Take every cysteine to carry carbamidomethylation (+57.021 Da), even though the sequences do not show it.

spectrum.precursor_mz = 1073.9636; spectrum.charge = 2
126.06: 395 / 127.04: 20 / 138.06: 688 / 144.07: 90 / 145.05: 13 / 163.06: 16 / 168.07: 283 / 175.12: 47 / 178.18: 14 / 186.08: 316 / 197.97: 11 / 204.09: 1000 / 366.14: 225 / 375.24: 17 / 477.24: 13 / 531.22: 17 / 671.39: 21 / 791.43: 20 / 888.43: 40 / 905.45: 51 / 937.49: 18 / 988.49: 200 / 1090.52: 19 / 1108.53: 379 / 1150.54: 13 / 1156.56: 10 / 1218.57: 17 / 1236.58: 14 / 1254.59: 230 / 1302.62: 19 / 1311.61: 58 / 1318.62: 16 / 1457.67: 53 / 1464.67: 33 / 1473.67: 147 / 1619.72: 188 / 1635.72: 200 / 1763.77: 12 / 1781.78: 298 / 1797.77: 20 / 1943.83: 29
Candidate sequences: {"AMDN(+1241.45)VTVR": "probable"}
Mods: an N-glycan of composition HexNAc3Hex3Fuc1 on N4 | Matched intensity: 73% | Bond coverage: 2 of 7 | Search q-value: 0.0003 | Neutral mass: 2145.913 Da | Stretches of unproven order: A1-V5, T6-V7
Fragment annotation:
138.06,HexNAc fragment
144.07,HexNAc fragment
168.07,HexNAc-2H2O
175.12,y1
186.08,HexNAc-H2O
204.09,HexNAc
366.14,HexHexNAc
375.24,y3
531.22,b5
905.45,Y0
1108.53,Y1
1254.59,Y1+Fuc
1311.61,Y2
1457.67,Y2+Fuc
1473.67,Y3
1635.72,Y4
1797.77,Y5

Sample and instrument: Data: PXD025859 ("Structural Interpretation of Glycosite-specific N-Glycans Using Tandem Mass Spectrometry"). The sample: organism: Mus musculus; material: brain; treatment: sialidase. Enzyme used for proteolysis: trypsin. Instrument: Orbitrap Fusion Lumos, HCD.